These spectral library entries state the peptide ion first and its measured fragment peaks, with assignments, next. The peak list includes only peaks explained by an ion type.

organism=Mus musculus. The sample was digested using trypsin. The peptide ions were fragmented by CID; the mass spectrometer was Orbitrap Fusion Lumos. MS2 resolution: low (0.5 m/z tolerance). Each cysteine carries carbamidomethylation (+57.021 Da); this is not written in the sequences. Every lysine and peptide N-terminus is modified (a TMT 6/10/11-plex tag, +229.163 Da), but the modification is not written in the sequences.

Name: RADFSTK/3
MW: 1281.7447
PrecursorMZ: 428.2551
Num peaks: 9
286.67 100 b3^2+
360.17 3 b4^2+
376.17 9 y1
403.78 6 b5^2+
413.63 8 y5^2+
477.31 9 y2
564.17 18 y3
711.41 31 y4
712.37 6 y4 13C
Match probability: 0.99

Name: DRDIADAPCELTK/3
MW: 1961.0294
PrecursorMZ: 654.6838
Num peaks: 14
308.69 13 b3^2+
376.26 11 y1
458.35 100 b6^2+
477.30 18 y2
493.70 8 b7^2+
590.41 14 y3
622.57 18 b9^2+
687.01 14 b10^2+
719.43 8 y4
743.45 13 b11^2+
809.43 9 y12^2+
986.51 13 b7
1047.49 23 y7
1048.53 11 y7 13C
Match probability: 0.99

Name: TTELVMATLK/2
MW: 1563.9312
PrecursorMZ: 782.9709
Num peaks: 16
376.27 40 y1
489.31 28 y2
561.29 47 b3
590.37 28 y3
661.48 42 y4
674.42 57 b4
773.66 100 parent-H2O^2+
792.49 45 y5
891.54 43 y6
904.49 38 b6
975.50 26 b7
1004.61 31 y7
1058.55 23 b8-H2O
1076.51 20 b8
1171.57 16 b9-H2O
1234.68 28 y9
Match probability: 0.99